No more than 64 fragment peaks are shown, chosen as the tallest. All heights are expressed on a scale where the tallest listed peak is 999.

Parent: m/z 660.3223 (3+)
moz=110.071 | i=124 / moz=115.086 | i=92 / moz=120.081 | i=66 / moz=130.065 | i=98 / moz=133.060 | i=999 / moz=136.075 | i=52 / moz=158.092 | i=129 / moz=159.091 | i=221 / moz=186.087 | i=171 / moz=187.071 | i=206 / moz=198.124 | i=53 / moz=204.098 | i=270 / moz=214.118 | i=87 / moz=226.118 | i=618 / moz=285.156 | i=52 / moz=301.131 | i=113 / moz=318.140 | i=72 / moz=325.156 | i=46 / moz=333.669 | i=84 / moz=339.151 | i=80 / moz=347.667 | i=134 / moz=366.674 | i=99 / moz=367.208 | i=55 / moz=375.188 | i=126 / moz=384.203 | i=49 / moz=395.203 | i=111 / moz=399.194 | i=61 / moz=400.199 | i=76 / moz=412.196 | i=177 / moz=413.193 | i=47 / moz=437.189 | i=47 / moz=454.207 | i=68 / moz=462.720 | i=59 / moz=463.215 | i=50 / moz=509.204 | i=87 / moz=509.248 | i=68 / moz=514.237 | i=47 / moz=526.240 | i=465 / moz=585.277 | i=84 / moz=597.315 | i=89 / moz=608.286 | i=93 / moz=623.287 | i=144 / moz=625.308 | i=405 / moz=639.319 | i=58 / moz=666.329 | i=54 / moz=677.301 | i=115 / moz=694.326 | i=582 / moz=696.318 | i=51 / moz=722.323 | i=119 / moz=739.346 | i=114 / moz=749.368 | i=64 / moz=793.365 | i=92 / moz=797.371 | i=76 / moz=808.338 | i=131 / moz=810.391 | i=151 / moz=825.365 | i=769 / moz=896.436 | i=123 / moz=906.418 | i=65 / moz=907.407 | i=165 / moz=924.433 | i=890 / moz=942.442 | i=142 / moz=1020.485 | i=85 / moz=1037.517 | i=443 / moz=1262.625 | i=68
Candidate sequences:
  GSIHNNAMVLPQWNVNAN: 0.99
PTMs: none; Molecular formula: C85H131N27O26S; Mass error: -1.4 ppm; Explained intensity: 83%; Bonds covered: 11 of 17; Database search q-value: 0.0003; Order not shown by the fragments: G1-H4, P11-Q12, W13-V15
Ions assigned:
133.060	y1
204.098	y2
318.140	y3
942.442	y8
395.203	b4
509.248	b5
623.287	b6
694.326	b7
347.667	b7^2
825.365	b8
924.433	b9
462.720	b9^2
1037.517	b10
1262.625	b12
186.087	y2-H2O
187.071	y2-NH3
399.194	y4-H2O
677.301	b7-NH3
339.151	b7-NH3^2
808.338	b8-NH3
906.418	b9-H2O
907.407	b9-NH3
454.207	b9-NH3^2
1020.485	b10-NH3
367.208	a4
666.329	a7
797.371	a8
896.436	a9
198.124	internal PQ-CO
214.118	internal NV
226.118	internal PQ
285.156	internal VNA
301.131	internal WN
400.199	internal WNV
412.196	internal PQW
437.189	internal HNNA
514.237	internal WNVN
526.240	internal PQWN
625.308	internal PQWNV
739.346	internal PQWNVN
110.071	immonium H
159.091	immonium W

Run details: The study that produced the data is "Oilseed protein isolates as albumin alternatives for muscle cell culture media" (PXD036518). Experimental condition: organism: Brassica napus; material: rapeseed protein isolate; extract: alkaline extraction, acid precipitation, soluble at pH 7.2, ultrafiltration 3 kDa. The protease here was trypsin. Fragmentation by HCD; spectra measured on Orbitrap Exploris 480.